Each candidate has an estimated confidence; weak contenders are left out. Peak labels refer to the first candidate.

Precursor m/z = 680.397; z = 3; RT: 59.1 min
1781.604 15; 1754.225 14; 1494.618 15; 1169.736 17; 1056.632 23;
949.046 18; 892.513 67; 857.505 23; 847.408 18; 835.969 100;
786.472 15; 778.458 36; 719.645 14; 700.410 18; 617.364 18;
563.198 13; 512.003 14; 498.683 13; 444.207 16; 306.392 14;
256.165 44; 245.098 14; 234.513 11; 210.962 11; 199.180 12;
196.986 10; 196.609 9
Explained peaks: 256.165 (b3), 700.410 (y14^2), 778.458 (y16^2), 786.472 (y8), 835.969 (y17^2), 857.505 (y9), 892.513 (y18^2), 949.046 (y19^2), 1056.632 (y11), 1169.736 (y12)
Likeliest peptide: AALLN(deam)GVETLAKAVATTLGPK
Conf.: 90%
Modifications: deamidation on N5 | Elemental formula: C91H159N23O29 | Theoretical neutral mass: 2038.1674 Da | Intensity explained: 61% | Bonds covered: 9 of 20 | From protein: Mitochondrial heat shock protein 60-like protein (CTHT_0006080, G0RYB3) | Protein positions: 40-60 | Species: Chaetomium thermophilum | Order not shown by the fragments: G6-V7, E8-T9, A11-K12, V14-K21

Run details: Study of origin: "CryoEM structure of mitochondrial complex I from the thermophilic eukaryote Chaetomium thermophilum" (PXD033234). Species: Thermochaetoides thermophila. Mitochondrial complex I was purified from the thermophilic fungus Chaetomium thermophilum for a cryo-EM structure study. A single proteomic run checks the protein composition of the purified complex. Sample conditions: material: purified mitochondrial complex I. For digestion, trypsin was used. Spectra from Orbitrap Fusion Lumos, fragmentation method HCD.